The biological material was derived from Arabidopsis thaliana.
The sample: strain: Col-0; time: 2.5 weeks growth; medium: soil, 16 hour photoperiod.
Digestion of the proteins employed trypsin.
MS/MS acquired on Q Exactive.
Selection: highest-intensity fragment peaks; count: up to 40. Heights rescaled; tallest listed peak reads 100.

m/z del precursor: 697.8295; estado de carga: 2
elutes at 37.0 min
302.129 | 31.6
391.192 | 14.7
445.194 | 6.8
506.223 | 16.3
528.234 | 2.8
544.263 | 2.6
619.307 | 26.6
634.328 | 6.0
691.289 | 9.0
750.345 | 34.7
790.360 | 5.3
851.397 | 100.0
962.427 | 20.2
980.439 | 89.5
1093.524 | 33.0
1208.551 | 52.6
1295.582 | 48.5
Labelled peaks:
* 391.192 = y3
* 506.223 = y4
* 619.307 = y5
* 750.345 = y6
* 851.397 = y7
* 980.439 = y8
* 1093.524 = y9
* 1208.551 = y10
* 1295.582 = y11
* 544.263 = b5
* 962.427 = y8-H2O
* 445.194 = int. SDLE
Suggested sequence: VSDLETMLDESR - high, 99%
Elemental formula: C56H95N15O24S | Precursor error: +3.5 ppm | Share of listed intensity explained: 89% | Residues whose order the peaks leave open: E10-R12